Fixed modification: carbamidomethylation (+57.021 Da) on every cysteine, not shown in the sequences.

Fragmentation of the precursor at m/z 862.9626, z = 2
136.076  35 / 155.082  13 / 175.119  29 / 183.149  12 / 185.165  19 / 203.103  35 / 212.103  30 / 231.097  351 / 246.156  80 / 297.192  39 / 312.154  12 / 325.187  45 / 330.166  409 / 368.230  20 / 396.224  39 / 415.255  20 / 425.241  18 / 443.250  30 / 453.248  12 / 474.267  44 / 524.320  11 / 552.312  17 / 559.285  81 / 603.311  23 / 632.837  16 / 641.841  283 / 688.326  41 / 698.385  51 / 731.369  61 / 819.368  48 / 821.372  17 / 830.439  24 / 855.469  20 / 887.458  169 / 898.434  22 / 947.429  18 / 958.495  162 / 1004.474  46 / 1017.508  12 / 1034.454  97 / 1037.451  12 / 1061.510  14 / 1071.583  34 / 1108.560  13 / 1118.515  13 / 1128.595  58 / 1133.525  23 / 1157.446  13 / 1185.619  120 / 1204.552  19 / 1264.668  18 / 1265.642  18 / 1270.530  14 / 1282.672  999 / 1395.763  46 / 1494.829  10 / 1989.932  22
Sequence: TEVLPGGLAGVQEGLER (confident, 99%)
Calculated monoisotopic mass: 1723.9105 Da
Explained intensity: 80%
Cleavages seen: 13 of 16
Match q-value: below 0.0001
Peak labels: 155.082 internal-PG, 175.119 y1, 203.103 a2, 212.103 internal-PGG, 231.097 b2, 312.154 b3-H2O, 325.187 internal-LPGG, 330.166 b3, 396.224 internal-PGGLA, 415.255 a4, 425.241 b4-H2O, 443.250 b4, 453.248 internal-PGGLAG, 474.267 y4, 603.311 y5, 632.837 y13-H2O++, 641.841 y13++, 698.385 y14++, 731.369 y6, 830.439 y7, 887.458 y8, 958.495 y9, 1071.583 y10, 1128.595 y11, 1185.619 y12, 1264.668 y13-H2O, 1265.642 y13-NH3, 1282.672 y13, 1395.763 y14, 1494.829 y15

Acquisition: Organism(s): Sordaria macrospora. The sample: strain: R19027 (wild type); genotype: wild type; genome: PRJNA391581; material: mycelium; time: 7 days; medium: BMM liquid medium; method: trypsin digestion, pH 8. Protease for the digest: trypsin.